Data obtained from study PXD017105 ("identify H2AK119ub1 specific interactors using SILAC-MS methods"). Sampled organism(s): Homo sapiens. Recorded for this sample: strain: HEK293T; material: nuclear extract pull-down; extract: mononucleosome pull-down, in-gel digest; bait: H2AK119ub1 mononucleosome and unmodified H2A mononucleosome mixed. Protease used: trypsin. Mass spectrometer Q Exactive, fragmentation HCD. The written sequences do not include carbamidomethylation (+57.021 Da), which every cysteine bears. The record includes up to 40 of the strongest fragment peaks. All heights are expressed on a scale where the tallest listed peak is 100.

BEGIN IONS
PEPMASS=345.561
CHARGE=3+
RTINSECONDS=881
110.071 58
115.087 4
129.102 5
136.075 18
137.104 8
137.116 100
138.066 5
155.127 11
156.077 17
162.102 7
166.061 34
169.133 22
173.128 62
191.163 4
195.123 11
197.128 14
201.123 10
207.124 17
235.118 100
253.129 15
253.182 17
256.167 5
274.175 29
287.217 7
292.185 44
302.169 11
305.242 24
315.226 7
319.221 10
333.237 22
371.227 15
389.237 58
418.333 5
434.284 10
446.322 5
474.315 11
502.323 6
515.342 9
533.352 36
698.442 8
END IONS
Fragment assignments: 155.127 [y1+ +K[+8.0142]]; 292.185 [y2+ +H]; 389.237 [y3+ +P]; 195.123 [y3++]; 502.323 [y4+ +L]; 698.442 [y6+ +PV]; 201.123 [b2+ +SL]; 434.284 [b4+ +K[+8.0142]P]; 533.352 [b5+ +V]; 137.116 [y1-H2O+]; 274.175 [y2-H2O+]; 371.227 [y3-H2O+]; 319.221 [b3-H2O+]; 515.342 [b5-H2O+]; 173.128 [a2+]; 169.133 [internal PV-CO]; 197.128 [internal PV]; 207.124 [internal PH-CO]; 235.118 [internal PH]; 333.237 [internal K[+8.0142]PV]; 446.322 [internal LK[+8.0142]PV]; 110.071 [imm H]
Sequence: SLK[+8.0142]PVLPHK[+8.0142]
Probability correct: 0.99
Next best: none
Mods: a heavy SILAC label on K3 and a heavy SILAC label on K9; Chemical formula: C36[13C]12H83N9[15N]4O11; Calculated mass: 1033.6619 Da; Intensity explained: 76%; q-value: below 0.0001; Measured neutral mass: 1033.661 Da